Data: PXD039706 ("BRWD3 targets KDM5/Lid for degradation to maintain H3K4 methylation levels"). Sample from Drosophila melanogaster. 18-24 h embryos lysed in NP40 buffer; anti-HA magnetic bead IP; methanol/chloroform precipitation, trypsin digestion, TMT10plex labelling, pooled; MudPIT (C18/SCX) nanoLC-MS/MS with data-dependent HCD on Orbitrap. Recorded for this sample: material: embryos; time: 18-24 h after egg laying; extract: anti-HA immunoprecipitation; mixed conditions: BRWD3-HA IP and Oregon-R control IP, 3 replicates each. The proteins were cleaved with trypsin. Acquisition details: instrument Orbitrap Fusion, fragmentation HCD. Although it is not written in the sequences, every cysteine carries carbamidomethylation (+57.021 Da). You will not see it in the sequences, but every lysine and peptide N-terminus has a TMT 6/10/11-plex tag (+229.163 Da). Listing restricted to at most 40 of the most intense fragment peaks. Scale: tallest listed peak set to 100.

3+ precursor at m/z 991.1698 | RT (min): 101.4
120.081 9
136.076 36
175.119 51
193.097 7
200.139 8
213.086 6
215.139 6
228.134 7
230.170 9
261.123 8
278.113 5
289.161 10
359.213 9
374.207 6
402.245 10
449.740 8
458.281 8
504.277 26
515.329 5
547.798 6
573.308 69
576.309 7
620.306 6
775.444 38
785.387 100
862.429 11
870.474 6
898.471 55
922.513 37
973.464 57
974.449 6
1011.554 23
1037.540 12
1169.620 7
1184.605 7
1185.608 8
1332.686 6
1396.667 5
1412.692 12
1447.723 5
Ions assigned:
175.119 → y1
289.161 → y2
402.245 → y3
515.329 → y4
775.444 → y6
922.513 → y7
1037.540 → y8
1184.605 → y9
1412.692 → y11
359.213 → b1
458.281 → b2
573.308 → b3
785.387 → b5
898.471 → b6
1011.554 → b7
1169.620 → b9
1332.686 → b10
870.474 → a6
200.139 → NI-CO internal
213.086 → DP internal
215.139 → LT internal
228.134 → NI internal
261.123 → PY internal
278.113 → YN internal
374.207 → PYL internal
120.081 → immonium F
136.076 → immonium Y
230.170 → intact tag
1185.608 → y9 M+1
Call: EVDPDILTGYNINNFDFPYLLNR, confident, 99%
Modifications: only the fixed ones
Calculated mass: 2970.4966 Da
Share of listed intensity explained: 80%
Protein match: DNA polymerase delta catalytic subunit (PolD1, P54358)
Location: 371-393
Taxon: Drosophila melanogaster
Precursor neutral mass: 2970.488 Da
Residues the ladder does not order: P4-D5, T8-G9, N11-I12, P18-Y19